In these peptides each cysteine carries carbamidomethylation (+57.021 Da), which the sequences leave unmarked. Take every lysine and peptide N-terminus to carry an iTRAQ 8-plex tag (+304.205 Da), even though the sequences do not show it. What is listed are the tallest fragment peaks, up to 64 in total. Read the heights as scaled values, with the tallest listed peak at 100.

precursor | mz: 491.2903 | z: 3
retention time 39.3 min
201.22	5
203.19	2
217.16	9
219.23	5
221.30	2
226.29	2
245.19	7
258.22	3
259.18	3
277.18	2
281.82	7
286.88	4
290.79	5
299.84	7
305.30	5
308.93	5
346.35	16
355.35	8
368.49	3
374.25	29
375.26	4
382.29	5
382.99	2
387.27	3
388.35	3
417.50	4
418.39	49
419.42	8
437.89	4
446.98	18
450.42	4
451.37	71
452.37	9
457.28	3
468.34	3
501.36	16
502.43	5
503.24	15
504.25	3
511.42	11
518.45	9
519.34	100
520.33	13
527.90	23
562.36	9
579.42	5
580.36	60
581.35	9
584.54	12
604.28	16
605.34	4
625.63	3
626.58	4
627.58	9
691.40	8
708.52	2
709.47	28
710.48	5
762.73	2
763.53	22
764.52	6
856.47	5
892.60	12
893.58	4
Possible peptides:
- ITPFEEK - 0.99
Modifications: only the fixed ones | Theoretical neutral mass: 1470.8544 Da | Explained intensity: 68% | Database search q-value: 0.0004 | Measured neutral mass: 1470.849 Da | Order not shown by the fragments: none
What each peak is:
* 519.34 = b2
* 451.37 = y1
* 580.36 = y2
* 418.39 = b1
* 709.47 = y3
* 527.90 = y6^2
* 763.53 = b4
* 446.98 = b5^2
* 501.36 = b2-18
* 520.33 = b2 iso1
* 892.60 = b5
* 511.42 = b6^2
* 581.35 = y2 iso1
* 452.37 = y1 iso1
* 562.36 = y2-18
* 355.35 = y3^2
* 419.42 = b1 iso1
* 691.40 = y3-18
* 764.52 = b4 iso1
* 856.47 = y4
* 382.29 = b4^2
* 710.48 = y3 iso1
* 502.43 = b2-18 iso1
* 893.58 = b5 iso1

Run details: Taxonomy: Rattus rattus. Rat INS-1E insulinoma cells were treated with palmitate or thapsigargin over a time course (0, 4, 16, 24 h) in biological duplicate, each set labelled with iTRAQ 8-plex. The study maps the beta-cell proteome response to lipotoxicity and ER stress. Experimental condition: material: INS-1E insulinoma cells; strain: INS-1E. enzyme=trypsin. The fragmentation method was CID, and the measurements were made on LTQ Orbitrap Velos. Expect fragment mass errors of up to 0.5 m/z.